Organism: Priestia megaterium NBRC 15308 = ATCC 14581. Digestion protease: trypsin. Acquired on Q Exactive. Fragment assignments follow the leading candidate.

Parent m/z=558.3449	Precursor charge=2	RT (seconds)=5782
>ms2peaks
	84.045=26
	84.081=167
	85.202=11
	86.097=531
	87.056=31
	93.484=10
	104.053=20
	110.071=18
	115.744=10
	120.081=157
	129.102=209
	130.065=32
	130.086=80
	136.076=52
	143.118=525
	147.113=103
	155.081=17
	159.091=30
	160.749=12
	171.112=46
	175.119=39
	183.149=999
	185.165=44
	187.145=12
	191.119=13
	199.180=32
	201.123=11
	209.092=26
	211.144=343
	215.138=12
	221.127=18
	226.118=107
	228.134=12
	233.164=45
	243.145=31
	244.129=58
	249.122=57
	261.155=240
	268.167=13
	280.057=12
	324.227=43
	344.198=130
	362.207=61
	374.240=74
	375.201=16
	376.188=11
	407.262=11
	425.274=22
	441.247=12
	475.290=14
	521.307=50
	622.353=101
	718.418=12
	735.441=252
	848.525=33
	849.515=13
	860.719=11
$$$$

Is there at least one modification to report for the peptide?
No, there is none to report.

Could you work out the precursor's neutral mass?
Using (m/z − 1.00728) × 2, the mass is 1114.675 Da.

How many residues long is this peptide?
10 residues long.

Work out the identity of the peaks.
84.081 immonium K-NH3 | 86.097 immonium L/I | 87.056 immonium N | 120.081 immonium F | 129.102 y1-H2O | 130.086 y1-NH3 | 143.118 a2 | 147.113 y1 | 171.112 b2 | 183.149 int(IP-CO) | 187.145 int(LT-CO) | 211.144 int(IP) | 215.138 int(LT) | 221.127 int(TF-CO) | 228.134 int(IN) | 243.145 y2-H2O | 244.129 y2-NH3 | 249.122 int(TF) | 261.155 y2 | 268.167 b3 | 324.227 int(IPI) | 344.198 int(LTF-H2O) | 362.207 int(LTF) | 374.240 y3 | 375.201 int(FIN) | 425.274 int(PILT) | 475.290 int(ILTF) | 521.307 y4 | 622.353 y5 | 718.418 y6-NH3 | 735.441 y6 | 848.525 y7

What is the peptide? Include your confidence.
GIPILTFINK
Match probability: 0.99

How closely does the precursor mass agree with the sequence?
By calculation the m/z is 558.3448, which means an error of +0.2 ppm.

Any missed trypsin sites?
No.

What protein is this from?
Peptide chain release factor 3 (prfC, A0A0B6A5U2), residues 134 to 143.